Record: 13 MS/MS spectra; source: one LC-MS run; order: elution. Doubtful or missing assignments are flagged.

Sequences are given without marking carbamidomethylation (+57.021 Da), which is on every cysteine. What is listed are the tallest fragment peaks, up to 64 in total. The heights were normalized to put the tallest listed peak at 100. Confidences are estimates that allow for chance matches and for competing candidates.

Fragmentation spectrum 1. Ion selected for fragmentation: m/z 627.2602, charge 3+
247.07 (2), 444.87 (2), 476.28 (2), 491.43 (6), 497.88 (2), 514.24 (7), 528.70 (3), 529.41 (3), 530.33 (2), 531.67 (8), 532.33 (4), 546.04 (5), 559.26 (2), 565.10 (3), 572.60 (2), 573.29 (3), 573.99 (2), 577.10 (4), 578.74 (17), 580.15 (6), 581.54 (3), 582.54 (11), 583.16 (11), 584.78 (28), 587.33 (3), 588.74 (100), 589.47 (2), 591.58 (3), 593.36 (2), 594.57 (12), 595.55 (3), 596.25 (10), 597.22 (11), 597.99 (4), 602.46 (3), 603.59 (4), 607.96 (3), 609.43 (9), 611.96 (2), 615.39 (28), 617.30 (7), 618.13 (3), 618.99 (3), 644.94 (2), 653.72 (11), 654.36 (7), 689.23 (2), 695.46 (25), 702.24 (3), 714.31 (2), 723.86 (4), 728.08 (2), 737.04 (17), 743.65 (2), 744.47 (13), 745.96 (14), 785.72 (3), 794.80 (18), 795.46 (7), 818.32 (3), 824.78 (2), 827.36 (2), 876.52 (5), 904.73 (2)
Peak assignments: y4+ = 514.24, y6+ = 714.31, y11++ = 596.25, y12++ = 653.72, y13++ = 744.47, y14++ = 794.80, y15++ = 876.52, y15+++ = 584.78, b6+ = 689.23, b7+ = 818.32, y5-H2O+ = 609.43, y13-H3PO4++ = 695.46, y14-H3PO4++ = 745.96, b10-H3PO4++ = 491.43, prec-H3PO4+++ = 594.57
Peptide matches:
#1 AGYTT(+79.97)DESSSSSLHTTR [0.85]
#2 AGYT(+79.97)TDESSSSSLHTTR [0.10]
The peaks do not settle the modification site.

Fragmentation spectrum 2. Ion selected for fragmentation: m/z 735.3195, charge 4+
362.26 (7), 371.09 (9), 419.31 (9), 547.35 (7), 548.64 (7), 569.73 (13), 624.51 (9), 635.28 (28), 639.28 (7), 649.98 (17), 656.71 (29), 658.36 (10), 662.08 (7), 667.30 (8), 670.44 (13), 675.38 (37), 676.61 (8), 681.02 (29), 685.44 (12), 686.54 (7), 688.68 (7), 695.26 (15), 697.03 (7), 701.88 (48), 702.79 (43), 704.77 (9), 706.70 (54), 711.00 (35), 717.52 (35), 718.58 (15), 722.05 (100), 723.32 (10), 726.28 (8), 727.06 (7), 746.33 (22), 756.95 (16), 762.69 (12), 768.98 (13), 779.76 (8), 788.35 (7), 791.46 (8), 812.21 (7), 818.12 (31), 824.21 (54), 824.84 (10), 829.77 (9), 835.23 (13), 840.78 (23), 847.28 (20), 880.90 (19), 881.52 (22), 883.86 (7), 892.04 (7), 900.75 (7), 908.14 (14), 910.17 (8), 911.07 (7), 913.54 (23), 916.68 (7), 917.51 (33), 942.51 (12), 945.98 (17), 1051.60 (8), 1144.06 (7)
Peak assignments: y3+ = 362.26, y4+ = 419.31, y6+ = 635.28, y7+ = 722.05, y8+ = 835.23, y15++ = 746.33, y16++ = 829.77, y24+++ = 824.21, y26+++ = 913.54, y27+++ = 942.51, b22+++ = 768.98, y19-H3PO4++ = 916.68, b4-H3PO4+ = 371.09, b13-H3PO4++ = 675.38, b10++ or y11++ = 569.73, y21-H3PO4+++ or b20+++ = 701.88, prec-H3PO4++++ = 711.00
Peptide matches:
#1 LSTS(+79.97)PATRDEAAS(+79.97)PGAKDTSLSSEGNTK [0.55]
#2 LS(+79.97)TSPATRDEAAS(+79.97)PGAKDTSLSSEGNTK [0.15]
#3 LST(+79.97)SPATRDEAAS(+79.97)PGAKDTSLSSEGNTK [0.05]
#4 something else [0.25]
The peaks do not settle the modification site.

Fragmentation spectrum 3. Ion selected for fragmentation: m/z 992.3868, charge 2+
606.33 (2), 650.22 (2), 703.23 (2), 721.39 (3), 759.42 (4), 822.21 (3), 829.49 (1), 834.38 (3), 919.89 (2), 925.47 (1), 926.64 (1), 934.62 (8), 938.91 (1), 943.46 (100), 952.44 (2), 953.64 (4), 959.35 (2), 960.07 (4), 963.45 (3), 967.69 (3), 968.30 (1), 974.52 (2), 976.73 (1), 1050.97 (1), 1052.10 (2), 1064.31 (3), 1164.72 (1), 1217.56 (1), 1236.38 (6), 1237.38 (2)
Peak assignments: y5+ = 606.33, y6+ = 721.39, y7+ = 834.38, y9+ = 1064.31, y11+ = 1236.38, y14-H3PO4++ = 759.42, b6-H3PO4+ = 650.22, b8-H3PO4+ = 822.21, b10-H3PO4+ = 1052.10, prec-H3PO4++ = 943.46, y11+ iso1 = 1237.38
Peptide matches:
#1 (-17.03)-QPCPS(+79.97)DGDMVIDEDKSK [0.90]

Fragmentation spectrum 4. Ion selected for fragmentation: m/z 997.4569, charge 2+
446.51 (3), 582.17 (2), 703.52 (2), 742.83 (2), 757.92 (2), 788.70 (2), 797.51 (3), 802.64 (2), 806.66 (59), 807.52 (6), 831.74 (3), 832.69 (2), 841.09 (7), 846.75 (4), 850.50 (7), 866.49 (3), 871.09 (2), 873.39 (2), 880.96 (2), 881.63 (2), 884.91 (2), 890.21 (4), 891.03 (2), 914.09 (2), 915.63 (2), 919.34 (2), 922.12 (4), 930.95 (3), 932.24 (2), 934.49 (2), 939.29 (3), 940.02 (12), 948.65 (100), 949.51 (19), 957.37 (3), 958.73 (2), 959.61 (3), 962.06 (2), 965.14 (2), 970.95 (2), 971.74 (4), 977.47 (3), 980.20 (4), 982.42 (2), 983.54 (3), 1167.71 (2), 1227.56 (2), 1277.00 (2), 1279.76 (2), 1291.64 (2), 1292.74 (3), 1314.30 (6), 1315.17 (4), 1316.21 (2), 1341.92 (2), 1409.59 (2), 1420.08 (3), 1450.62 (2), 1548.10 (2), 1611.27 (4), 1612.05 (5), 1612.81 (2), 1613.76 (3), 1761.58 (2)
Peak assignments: y4+ = 446.51, y7+ = 802.64, y14+ = 1612.05, y15++ = 890.21, b11+ = 1291.64, y15-H3PO4++ = 841.09, y14++ or b8-H3PO4+ = 806.66, prec-H3PO4++ = 948.65
Peptide matches:
#1 SQS(+79.97)PSISHCQVEQLVSK [0.85]
#2 S(+79.97)QSPSISHCQVEQLVSK [0.10]
The peaks do not settle the modification site.

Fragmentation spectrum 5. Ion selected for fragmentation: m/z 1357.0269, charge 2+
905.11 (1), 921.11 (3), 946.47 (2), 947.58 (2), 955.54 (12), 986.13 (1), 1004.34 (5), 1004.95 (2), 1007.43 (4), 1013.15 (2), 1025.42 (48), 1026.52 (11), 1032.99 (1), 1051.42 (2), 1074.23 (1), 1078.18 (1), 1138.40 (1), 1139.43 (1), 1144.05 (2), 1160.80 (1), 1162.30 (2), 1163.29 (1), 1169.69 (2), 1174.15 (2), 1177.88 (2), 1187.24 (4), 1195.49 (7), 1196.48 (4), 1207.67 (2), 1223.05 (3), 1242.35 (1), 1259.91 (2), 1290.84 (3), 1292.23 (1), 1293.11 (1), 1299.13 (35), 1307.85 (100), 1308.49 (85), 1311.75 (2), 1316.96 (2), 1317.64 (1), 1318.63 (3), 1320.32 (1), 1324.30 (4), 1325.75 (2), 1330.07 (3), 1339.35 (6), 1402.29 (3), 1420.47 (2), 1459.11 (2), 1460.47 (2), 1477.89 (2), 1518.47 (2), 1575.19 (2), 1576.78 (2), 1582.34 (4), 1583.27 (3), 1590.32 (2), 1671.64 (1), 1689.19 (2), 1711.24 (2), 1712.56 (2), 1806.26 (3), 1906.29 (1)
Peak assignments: y8+ = 1025.42, y10+ = 1195.49, y11+ = 1324.30, y16++ = 1004.34, b13+ = 1518.47, y8-H2O+ = 1007.43, y16-H3PO4++ = 955.54, y19-H2O++ = 1177.88, b11-H3PO4+ = 1162.30, b15-H3PO4+ = 1590.32, prec-H3PO4++ = 1307.85, y8+ iso1 = 1026.52, b11-H3PO4+ iso1 = 1163.29, y10+ iso1 = 1196.48
Peptide matches:
#1 (-17.03)-QASASYDS(+79.97)EEEEEGLPMSYDEKR [0.90]

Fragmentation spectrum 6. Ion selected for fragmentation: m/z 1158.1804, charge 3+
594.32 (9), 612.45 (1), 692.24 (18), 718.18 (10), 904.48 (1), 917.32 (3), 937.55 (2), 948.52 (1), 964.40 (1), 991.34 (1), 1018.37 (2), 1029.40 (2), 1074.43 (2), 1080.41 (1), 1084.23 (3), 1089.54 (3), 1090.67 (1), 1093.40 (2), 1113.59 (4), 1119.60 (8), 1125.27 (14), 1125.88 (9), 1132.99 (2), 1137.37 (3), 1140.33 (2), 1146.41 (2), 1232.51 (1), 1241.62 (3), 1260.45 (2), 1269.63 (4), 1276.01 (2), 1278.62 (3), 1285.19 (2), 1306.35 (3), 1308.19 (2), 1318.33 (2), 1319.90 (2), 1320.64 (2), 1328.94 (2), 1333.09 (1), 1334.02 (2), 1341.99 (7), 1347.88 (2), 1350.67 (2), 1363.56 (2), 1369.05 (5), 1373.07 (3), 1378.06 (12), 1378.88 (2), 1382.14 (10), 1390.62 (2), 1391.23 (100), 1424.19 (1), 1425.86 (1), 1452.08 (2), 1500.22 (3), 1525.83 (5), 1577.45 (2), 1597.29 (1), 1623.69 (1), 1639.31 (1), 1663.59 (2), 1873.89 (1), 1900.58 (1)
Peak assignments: y7+ = 718.18, y13+ = 1306.35, y25++ = 1278.62, y27++ = 1391.23, b6+ = 692.24, b8+ = 917.32, b20++ = 1084.23, b23++ = 1241.62, b24++ = 1285.19, b26++ = 1378.06, b32++ = 1663.59, y25-H2O++ = 1269.63, y27-H3PO4++ = 1341.99, y27-H2O++ = 1382.14, b6-H3PO4+ = 594.32, b19-H2O++ = 1018.37, b26-H3PO4++ = 1328.94, b26-H2O++ = 1369.05, prec-H3PO4+++ = 1125.27
Peptide matches:
#1 RVS(+79.97)GPDPKPGSNCS(+79.97)PAQSALSEVSSVPTNGMAK [0.70]
#2 RVS(+79.97)GPDPKPGS(+79.97)NCSPAQSALSEVSSVPTNGMAK [0.20]
The peaks do not settle the modification site.

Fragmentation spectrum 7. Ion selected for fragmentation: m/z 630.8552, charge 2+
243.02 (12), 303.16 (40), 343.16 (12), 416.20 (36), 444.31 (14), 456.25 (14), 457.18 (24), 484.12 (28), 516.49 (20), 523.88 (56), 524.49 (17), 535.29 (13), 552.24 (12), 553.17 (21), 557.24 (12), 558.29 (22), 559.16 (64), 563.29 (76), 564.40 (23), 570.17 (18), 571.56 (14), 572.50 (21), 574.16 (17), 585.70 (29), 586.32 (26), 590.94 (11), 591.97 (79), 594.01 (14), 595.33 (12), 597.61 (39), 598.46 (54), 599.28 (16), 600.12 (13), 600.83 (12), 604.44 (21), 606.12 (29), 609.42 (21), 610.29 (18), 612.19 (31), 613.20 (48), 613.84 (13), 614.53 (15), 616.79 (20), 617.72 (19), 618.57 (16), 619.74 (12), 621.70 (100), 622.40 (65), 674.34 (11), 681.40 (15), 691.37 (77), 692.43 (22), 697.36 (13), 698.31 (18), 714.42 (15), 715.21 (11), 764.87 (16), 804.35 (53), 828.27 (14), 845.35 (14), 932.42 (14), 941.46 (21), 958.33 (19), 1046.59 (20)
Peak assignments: y2+ = 303.16, y3+ = 416.20, y4+ = 563.29, y5+ = 691.37, y6+ = 804.35, y7+ = 932.42, y8+ = 1046.59, y8++ = 523.88, b4+ = 457.18, b6+ = 698.31, b7+ = 845.35, y5-NH3+ = 674.34, b5-H2O+ = 552.24, b8-NH3+ = 941.46, prec-H2O++ = 621.70, y4+ iso1 = 564.40, y5+ iso1 = 692.43
Peptide matches:
#1 LTNQLQFLQR [0.99]

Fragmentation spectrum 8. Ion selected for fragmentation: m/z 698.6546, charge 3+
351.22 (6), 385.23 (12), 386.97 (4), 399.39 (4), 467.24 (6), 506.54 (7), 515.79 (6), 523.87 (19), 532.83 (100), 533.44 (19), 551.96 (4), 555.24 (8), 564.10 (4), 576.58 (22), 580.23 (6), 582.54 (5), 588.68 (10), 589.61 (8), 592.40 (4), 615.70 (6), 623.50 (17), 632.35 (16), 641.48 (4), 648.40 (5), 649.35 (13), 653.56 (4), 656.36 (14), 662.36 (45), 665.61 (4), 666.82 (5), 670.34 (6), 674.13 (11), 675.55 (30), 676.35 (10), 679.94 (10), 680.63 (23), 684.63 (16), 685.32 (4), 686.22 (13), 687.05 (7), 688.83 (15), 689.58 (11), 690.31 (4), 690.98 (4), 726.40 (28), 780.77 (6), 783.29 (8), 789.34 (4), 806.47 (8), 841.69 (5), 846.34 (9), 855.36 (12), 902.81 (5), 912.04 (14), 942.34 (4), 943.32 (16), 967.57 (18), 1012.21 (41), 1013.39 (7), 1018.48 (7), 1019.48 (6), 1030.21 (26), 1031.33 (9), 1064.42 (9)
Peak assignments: y3+ = 385.23, y6+ = 726.40, y9+ = 967.57, y10++ = 532.83, y11++ = 576.58, y12++ = 656.36, b6+ = 670.34, b7+ = 783.29, b8+ = 943.32, b9+ = 1030.21, b12++ = 641.48, b16++ = 855.36, b17++ = 912.04, y10-H2O++ = 523.87, b7-H3PO4+ = 685.32, b12-H3PO4++ = 592.40, b12-H2O++ = 632.35, b16-H3PO4++ = 806.47, b16-H2O++ = 846.34, b13++ or b14-H3PO4++ = 684.63, b9+ iso1 = 1031.33
Peptide matches:
#1 RSS(+79.97)DSGLCSPPGSPLMLPR [0.35]
#2 RSSDS(+79.97)GLCSPPGSPLMLPR [0.30]
#3 RS(+79.97)SDSGLCSPPGSPLMLPR [0.30]
The peaks do not settle the modification site.

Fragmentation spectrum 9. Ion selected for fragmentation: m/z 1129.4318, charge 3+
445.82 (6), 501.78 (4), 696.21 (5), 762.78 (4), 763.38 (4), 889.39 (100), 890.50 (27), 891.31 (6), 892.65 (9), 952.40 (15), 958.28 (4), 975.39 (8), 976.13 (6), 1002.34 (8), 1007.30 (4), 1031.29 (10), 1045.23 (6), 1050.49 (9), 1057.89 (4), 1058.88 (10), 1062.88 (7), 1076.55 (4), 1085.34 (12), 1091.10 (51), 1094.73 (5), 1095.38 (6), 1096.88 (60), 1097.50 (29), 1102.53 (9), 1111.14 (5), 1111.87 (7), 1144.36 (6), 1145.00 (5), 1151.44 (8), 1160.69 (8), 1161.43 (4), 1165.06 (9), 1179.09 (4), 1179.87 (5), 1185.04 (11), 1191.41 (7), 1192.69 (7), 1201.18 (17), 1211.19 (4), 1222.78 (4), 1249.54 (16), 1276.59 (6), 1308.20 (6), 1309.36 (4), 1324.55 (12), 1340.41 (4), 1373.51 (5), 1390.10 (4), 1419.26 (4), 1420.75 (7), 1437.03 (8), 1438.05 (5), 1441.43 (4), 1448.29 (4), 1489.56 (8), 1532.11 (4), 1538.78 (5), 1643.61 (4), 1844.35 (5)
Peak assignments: y7+ = 889.39, y8+ = 1002.34, y8++ = 501.78, y12++ = 762.78, y15++ = 975.39, y21++ = 1373.51, y24++ = 1538.78, b8+ = 1050.49, b10+ = 1308.20, b18++ = 1192.69, b19++ = 1249.54, y17-H2O++ = 1095.38, y18-NH3++ = 1160.69, y21-H3PO4++ = 1324.55, y24-H3PO4++ = 1489.56, b8-H3PO4+ = 952.40, b9-H2O+ = 1161.43, b17-H2O++ = 1102.53, y16-NH3++ or y16-H2O++ = 1031.29, prec-H3PO4+++ = 1096.88, y7+ iso1 = 890.50, b10+ iso1 = 1309.36
Peptide matches:
#1 YFDTNS(+79.97)EIEEES(+79.97)EEDEDYIPSEDWKK [0.85]
#2 something else [0.15]

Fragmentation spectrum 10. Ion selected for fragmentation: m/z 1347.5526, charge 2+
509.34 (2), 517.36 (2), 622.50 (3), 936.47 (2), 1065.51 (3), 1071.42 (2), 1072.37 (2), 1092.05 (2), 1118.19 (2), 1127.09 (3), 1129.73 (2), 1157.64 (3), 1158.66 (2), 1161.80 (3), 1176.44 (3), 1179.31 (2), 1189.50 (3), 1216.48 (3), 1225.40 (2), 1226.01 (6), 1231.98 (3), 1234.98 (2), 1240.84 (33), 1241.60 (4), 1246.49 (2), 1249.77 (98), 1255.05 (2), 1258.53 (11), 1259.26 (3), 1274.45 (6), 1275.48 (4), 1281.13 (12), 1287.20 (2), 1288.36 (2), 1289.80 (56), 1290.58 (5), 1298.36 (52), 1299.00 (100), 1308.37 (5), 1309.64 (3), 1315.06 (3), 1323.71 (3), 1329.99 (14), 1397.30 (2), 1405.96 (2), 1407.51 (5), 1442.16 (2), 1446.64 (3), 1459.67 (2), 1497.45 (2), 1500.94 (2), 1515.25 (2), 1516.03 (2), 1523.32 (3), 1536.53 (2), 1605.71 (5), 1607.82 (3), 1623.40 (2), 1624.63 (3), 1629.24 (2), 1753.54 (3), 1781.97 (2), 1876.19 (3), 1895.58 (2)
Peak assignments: y5+ = 622.50, y8+ = 936.47, y9+ = 1065.51, y11+ = 1308.37, y12+ = 1407.51, b9+ = 1071.42, b11+ = 1287.20, y14-H2O+ = 1605.71, b12-H3PO4+ = 1288.36, b13-H2O+ = 1497.45, a11+ = 1259.26, prec-H3PO4++ = 1299.00
Peptide matches:
#1 GQLHGS(+79.97)S(+79.97)DESEVENEAKDIFSQK [0.75]
#2 GQLHGSS(+79.97)DES(+79.97)EVENEAKDIFSQK [0.10]
#3 GQLHGS(+79.97)SDES(+79.97)EVENEAKDIFSQK [0.10]
The peaks do not settle the modification site.

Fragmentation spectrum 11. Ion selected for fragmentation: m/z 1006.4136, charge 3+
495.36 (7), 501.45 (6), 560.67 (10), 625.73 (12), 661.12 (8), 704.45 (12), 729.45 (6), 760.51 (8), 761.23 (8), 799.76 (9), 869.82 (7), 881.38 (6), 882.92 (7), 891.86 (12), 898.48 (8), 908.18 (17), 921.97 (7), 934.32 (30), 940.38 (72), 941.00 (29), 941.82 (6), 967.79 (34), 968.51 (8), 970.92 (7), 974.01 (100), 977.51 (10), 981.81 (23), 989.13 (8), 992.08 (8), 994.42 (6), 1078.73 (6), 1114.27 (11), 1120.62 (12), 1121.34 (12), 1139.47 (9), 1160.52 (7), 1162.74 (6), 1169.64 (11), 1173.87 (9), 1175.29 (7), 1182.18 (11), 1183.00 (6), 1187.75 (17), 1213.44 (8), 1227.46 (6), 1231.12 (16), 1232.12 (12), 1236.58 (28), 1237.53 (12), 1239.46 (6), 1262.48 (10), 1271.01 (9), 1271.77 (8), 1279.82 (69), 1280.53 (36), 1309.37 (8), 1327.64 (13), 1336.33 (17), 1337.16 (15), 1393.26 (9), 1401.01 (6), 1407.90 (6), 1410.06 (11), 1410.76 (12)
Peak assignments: y4+ = 501.45, y8++ = 495.36, y9+ = 1120.62, y12++ = 704.45, y13++ = 761.23, y15++ = 882.92, y18++ = 1114.27, y20++ = 1236.58, y21++ = 1279.82, y22++ = 1336.33, y23++ = 1410.06, y20-H3PO4++ = 1187.75, y20-H2O++ = 1227.46, y21-H3PO4++ = 1231.12, y22-H2O++ = 1327.64, y23-H2O++ = 1401.01, y11++ or b6+ = 661.12, b16-H2O++ or y23+++ = 940.38, b22++ or b23-H3PO4++ = 1309.37, prec-H3PO4+++ = 974.01
Peptide matches:
#1 VVFLSDES(+79.97)S(+79.97)EDELSAEMTEEETPKR [0.90]

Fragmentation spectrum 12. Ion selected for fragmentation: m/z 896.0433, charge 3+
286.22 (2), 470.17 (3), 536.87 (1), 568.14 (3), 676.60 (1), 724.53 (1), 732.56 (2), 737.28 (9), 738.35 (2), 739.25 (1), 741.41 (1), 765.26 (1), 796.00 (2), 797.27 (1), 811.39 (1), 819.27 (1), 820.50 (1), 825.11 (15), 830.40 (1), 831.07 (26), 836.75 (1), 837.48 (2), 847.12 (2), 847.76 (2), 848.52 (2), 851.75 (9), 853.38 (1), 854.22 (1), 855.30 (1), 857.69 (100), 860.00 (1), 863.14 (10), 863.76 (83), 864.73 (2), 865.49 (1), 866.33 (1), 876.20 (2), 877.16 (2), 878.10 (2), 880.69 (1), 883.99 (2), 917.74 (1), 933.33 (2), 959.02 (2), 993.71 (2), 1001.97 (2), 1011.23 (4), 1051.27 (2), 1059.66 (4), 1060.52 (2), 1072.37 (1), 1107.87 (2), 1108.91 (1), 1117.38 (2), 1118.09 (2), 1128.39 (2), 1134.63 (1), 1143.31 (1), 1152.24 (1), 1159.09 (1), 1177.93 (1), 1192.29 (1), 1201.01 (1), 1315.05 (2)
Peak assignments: y5+ = 737.28, y15++ = 933.33, b4+ = 568.14, y17-H3PO4++ = 1011.23, b4-H3PO4+ = 470.17, prec-H3PO4+++ = 863.76, y5+ iso1 = 738.35
Peptide matches:
#1 RES(+79.97)DSS(+79.97)LGTLEEDELKPCFWK [0.40]
#2 RES(+79.97)DS(+79.97)SLGTLEEDELKPCFWK [0.40]
#3 something else [0.20]
The peaks do not settle the modification site.

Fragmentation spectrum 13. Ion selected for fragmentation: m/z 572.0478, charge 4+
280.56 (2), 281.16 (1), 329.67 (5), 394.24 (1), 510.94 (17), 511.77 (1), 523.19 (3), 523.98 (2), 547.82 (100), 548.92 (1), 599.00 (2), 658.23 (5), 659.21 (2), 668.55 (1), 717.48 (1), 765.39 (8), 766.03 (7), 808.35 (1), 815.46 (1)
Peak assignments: y14++ = 765.39, y14+++ = 510.94, y16+++ = 599.00, b4-H3PO4+ = 394.24, b6-H3PO4+ = 658.23, b6-H3PO4++ = 329.67, prec-H3PO4++++ = 547.82, b6-H3PO4+ iso1 = 659.21
Peptide matches:
#1 GPRT(+79.97)PS(+79.97)PPPPILEDIILGKK [0.90]

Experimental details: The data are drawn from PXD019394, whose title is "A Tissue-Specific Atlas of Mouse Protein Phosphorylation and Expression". Species sampled: Mus musculus. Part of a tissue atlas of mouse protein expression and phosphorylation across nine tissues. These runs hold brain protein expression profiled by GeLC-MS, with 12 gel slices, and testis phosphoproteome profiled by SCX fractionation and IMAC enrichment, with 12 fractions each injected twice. The sample: run type: fraction series; material: testis; extract: phosphopeptides, SCX-IMAC enrichment; fraction: 8. enzyme=trypsin. Instrument and fragmentation method: LTQ Orbitrap, CID. Fragment tolerance: 0.5 m/z.